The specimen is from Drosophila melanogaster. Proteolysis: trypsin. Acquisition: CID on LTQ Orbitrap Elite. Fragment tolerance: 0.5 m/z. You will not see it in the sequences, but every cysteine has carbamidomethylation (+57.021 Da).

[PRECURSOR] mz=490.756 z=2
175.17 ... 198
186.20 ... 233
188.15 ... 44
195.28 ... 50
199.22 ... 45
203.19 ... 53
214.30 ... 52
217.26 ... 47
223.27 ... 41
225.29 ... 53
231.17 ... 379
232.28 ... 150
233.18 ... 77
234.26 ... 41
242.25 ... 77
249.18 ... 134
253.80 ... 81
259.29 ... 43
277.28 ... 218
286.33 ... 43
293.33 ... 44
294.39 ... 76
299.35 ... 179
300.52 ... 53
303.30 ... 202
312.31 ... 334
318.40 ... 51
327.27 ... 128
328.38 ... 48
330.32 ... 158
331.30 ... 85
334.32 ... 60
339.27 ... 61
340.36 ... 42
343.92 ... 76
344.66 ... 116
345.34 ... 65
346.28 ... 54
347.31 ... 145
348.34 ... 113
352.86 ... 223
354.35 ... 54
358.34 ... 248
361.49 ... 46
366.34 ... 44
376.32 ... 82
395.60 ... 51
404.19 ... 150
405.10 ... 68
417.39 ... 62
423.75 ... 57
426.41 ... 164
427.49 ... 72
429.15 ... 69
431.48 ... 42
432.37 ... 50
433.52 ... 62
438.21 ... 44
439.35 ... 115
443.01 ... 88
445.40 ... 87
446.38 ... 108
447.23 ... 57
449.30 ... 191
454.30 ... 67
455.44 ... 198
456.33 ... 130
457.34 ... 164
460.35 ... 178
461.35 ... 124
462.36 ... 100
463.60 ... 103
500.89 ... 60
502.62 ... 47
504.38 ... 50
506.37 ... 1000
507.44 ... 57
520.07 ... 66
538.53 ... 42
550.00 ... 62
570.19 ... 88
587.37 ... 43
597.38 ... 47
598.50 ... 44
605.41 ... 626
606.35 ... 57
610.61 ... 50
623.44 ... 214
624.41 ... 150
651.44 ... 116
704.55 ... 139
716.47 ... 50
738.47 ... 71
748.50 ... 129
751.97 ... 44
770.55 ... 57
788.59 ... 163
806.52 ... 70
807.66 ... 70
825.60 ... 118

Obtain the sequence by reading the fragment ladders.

The precursor ion at m/z 490.756 carries charge 2+, so its neutral mass is 979.497 Da.

From the C-terminus, the y series, with water plus one proton (19.018) as its origin:
y1 175.17: +156.15 = R
y2 312.31: +137.14 = H
y3 449.30: +136.99 = H
y4 506.37: +57.07 = G
y5 605.41: +99.04 = V
y6 704.55: +99.14 = V
Gap from the last y ion to MH+: 275.95 = tentatively E + F, or E + M(+15.99), or L/I + Y, order unknown

Reading the b ions from the N-terminus, with a proton (1.007) as the start:
b2 277.28: +276.27 = tentatively E + F, or E + M(+15.99), or L/I + Y, order unknown
b3 376.32: +99.04 = V
b? 806.52: +430.20 = residues not identified by this step
MH+ minus water minus the last b ion: 155.97 = R

These singly charged ions give only part of the sequence: [276.27 Da]VVGHHR.

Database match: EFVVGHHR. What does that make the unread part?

276.27 = EF (calculated 276.111)
The peptide's calculated mass is 979.499 Da.

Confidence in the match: 99%
Annotated peaks: 175.17 y1, 312.31 y2, 449.30 y3, 506.37 y4, 253.80 y4(2+), 605.41 y5, 303.30 y5(2+), 704.55 y6, 352.86 y6(2+), 426.41 y7(2+), 277.28 b2, 376.32 b3, 806.52 b7, 259.29 b2-H2O, 358.34 b3-H2O, 457.34 b4-H2O, 651.44 b6-H2O, 249.18 a2, 507.44 y4 iso1, 606.35 y5 iso1